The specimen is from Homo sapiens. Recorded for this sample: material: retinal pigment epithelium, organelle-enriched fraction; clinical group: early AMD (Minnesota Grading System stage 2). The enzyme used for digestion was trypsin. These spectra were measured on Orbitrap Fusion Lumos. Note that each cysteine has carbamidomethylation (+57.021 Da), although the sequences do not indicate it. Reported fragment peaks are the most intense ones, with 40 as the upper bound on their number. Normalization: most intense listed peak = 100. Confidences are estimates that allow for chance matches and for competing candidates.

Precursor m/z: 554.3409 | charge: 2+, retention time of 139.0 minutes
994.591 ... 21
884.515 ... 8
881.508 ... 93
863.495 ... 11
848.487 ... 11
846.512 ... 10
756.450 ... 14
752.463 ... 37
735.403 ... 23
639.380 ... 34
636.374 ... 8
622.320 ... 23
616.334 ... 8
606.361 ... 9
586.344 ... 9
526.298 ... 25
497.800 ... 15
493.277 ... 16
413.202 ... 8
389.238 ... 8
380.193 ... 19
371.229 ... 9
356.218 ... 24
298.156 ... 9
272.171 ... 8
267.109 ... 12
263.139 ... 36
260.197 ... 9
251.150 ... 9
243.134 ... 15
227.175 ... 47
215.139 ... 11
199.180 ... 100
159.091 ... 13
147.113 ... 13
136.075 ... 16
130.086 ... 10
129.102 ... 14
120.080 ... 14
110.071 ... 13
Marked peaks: y1 (147.113); y2 (260.197); y3 (389.238); y4 (526.298); y5 (639.380); y6 (752.463); y7 (881.508); y8 (994.591); y8^2+ (497.800); b2 (227.175); b3 (356.218); b7 (848.487); y1-18 (129.102); y1-17 (130.086); y3-18 (371.229); y7-18 (863.495); a2 (199.180); int(LE-28) (215.139); int(LE) (243.134); int(LH) (251.150); int(HE) (267.109); int(LHE) (380.193); int(EILH) (493.277); immonium H (110.071)
Proposed peptide: LLEILHEIK (confidence 99%)
PTMs: none | Chemical formula: C52H90N12O14 | Protein match: ERO1-like protein alpha (ERO1A, Q96HE7) | Location: 344-352 | Measured neutral mass: 1106.667 Da